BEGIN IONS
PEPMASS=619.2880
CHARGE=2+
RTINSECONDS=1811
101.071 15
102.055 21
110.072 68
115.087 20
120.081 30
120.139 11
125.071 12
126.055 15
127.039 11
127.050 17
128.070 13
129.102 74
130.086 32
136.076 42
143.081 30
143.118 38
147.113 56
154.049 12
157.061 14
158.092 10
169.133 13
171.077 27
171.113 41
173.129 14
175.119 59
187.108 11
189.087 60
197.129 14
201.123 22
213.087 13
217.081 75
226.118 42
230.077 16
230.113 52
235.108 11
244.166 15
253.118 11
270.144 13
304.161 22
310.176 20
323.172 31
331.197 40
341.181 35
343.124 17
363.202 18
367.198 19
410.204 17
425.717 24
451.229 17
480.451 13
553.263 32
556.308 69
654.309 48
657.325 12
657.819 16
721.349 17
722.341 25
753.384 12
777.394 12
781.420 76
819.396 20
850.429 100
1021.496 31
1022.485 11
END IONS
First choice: SEGNPVTGEGYK, probability 0.99
Monoisotopic mass: 1236.5622 Da
Precursor error: -0.6 ppm
Matched intensity: 36%
Bond coverage: 8 of 11
Observed mass: 1236.561 Da
Interpreted peaks:
ion	m/z
imm(E)	102.055
y1-H2O	129.102
y1-NH3	130.086
imm(Y)	136.076
y1	147.113
a2	189.087
b2	217.081
y2	310.176
y3	367.198
y8++	425.717
y5	553.263
y6	654.309
y7	753.384
y8	850.429
y10	1021.496

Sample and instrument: The origin of the sample is Drosophila melanogaster. Protein digestion was performed with trypsin. The spectra come from Q Exactive, and fragmentation was by HCD.